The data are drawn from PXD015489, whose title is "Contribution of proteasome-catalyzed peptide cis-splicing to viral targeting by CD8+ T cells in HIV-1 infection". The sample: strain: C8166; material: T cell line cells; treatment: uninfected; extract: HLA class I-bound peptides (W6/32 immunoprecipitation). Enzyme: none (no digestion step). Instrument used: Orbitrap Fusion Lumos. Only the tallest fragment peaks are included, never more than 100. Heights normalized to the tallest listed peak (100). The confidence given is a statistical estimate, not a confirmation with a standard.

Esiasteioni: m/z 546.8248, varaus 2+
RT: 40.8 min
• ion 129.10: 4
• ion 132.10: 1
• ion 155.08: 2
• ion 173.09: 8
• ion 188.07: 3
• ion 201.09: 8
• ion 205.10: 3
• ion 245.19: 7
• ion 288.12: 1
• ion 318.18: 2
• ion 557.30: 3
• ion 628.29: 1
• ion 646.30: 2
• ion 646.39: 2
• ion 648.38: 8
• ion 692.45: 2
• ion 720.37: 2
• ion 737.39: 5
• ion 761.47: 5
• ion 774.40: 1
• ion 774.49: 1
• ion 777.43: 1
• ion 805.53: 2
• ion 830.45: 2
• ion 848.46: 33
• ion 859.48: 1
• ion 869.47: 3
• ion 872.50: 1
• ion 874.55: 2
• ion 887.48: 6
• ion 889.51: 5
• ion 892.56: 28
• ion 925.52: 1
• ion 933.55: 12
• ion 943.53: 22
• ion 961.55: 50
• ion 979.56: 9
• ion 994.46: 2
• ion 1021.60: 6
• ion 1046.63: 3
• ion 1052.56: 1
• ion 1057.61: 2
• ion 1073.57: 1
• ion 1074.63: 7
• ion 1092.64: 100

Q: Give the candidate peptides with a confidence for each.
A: AESLRYKLL
Match confidence: secure, 99%

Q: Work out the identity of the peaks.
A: 132.10 (y1+); 245.19 (y2+); 692.45 (y5+); 805.53 (y6+); 892.56 (y7+); 1021.60 (y8+); 201.09 (b2+); 288.12 (b3+); 557.30 (b5+); 720.37 (b6+); 848.46 (b7+); 961.55 (b8+); 874.55 (y7-H2O+); 830.45 (b7-H2O+); 943.53 (b8-H2O+); 173.09 (a2+); 933.55 (a8+); 1092.64 (p+)

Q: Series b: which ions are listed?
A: b2, b3, b5, b6, b7 and b8.

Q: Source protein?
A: Small ribosomal subunit protein uS3 (RPS3, P23396), residues 102 to 110.